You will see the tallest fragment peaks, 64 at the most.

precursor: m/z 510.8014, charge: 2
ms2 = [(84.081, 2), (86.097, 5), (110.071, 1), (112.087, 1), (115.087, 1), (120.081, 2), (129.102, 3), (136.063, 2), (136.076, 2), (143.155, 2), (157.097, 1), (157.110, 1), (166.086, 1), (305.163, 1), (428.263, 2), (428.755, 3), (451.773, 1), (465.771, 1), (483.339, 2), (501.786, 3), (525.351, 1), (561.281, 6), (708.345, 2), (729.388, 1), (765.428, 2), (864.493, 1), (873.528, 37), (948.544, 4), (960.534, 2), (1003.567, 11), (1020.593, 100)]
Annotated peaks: 166.086 = y1; 765.428 = y7; 864.493 = y8; 525.351 = b5; 428.263 = b8^2; 305.163 = y2-NH3; 1020.593 = precursor; 112.087 = Imm-R-NH3; 120.081 = Imm-F
Peptide: RVAVVSSRF
How sure: highly likely, 90%
Molecular formula: C45H77N15O12
Bond coverage: 4 of 8
Source protein: BolA-like protein 1 (BOLA1, Q9Y3E2)
Measured neutral mass: 1019.588 Da

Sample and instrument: Species: Homo sapiens. The sample: extract: MHC class I immunoprecipitated peptides. Protease: none. For these measurements the instrument was orbitrap.